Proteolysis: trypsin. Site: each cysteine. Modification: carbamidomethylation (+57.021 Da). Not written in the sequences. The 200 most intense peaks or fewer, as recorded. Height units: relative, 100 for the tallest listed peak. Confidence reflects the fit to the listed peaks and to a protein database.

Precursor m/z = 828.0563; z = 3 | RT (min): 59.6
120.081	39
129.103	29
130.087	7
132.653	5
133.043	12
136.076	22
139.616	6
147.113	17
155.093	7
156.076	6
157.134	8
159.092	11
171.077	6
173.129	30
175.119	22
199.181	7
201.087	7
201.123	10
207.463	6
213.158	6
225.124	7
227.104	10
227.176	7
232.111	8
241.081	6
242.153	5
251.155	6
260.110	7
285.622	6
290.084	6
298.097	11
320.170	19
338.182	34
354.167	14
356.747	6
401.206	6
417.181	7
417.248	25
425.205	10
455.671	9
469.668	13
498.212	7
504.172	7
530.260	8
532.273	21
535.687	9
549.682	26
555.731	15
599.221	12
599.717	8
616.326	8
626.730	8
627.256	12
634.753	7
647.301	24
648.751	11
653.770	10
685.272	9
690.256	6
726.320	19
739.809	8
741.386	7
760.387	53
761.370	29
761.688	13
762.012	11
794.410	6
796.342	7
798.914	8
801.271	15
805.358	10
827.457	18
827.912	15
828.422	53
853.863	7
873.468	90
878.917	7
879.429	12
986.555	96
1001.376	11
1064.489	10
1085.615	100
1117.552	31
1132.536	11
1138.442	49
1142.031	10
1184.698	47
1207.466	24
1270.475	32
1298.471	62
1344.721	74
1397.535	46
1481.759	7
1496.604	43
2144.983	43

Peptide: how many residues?
Residue count: 20.

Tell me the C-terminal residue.
Residue: arginine (R).

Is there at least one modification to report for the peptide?
No, none.

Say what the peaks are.
175.12: y1 +R | 417.25: y3 +LE | 532.27: y4 +D | 647.30: y5 +D | 760.39: y6 +L | 873.47: y7 +L | 986.56: y8 +L | 1085.62: y9 +V | 1184.70: y10 +V | 1344.72: y11 +C | 1481.76: y12 +H | 741.39: y12++ | 798.91: y13++ +D | 878.92: y14++ +C | 2144.98: y17 +CEV | 201.12: b2 +SI | 338.18: b3 +H | 498.21: b4 +C | 627.26: b5 +E | 726.32: b6 +V | 1001.38: b8 +CD | 1138.44: b9 +H | 1298.47: b10 +C | 1397.54: b11 +V | 1496.60: b12 +V | 805.36: b13++ +L | 1064.49: y17-NH3++ | 1132.54: y18-H2O++ | 320.17: b3-H2O | 690.26: b11-H2O++ | 739.81: b12-H2O++ | 796.34: b13-H2O++ | 173.13: a2 | 1270.48: a10 | 199.18: int. LL-CO | 213.16: int. VL | 227.18: int. LL | 298.10: int. HC | 133.04: Imm-C(cam)

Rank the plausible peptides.
SIHCEVCDHCVVLLLDDLER [99%]

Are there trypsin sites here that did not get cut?
No missed sites.